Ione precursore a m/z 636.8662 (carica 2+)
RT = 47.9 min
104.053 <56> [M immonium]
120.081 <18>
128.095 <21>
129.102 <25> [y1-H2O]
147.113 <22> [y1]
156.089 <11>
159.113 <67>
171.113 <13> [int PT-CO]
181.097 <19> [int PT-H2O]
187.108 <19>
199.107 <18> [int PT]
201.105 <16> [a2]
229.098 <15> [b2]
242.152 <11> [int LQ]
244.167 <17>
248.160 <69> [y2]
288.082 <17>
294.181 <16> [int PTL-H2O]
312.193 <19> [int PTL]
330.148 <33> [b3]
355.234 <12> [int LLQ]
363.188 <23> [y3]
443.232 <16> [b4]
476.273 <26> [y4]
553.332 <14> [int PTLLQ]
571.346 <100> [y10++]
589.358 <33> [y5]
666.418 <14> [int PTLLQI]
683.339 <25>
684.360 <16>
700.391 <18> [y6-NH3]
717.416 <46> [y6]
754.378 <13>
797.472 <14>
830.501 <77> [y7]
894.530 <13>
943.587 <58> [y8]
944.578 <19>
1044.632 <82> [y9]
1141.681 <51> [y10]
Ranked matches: {"MPTLLQILDTK": "99%"}
PTMs: none | Molecular formula: C57H101N13O17S | Theoretical neutral mass: 1271.7159 Da | Precursor error: +1.5 ppm | Bond coverage: 10 of 10 | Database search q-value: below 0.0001 | Source protein: Deoxyinosine 3'endonuclease (Endonuclease V)-like protein (Celly_2099, F0REE5) | Protein positions: 153-163 | Stretches of unproven order: none

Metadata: The study's record names Cellulophaga lytica and Pseudosulfitobacter pseudonitzschiae. The sample: material: cells from agar colonies; medium: RMAR agar (1.2% agar). The digest was prepared with trypsin. Instrument: Orbitrap Exploris 480 (fragmentation by HCD).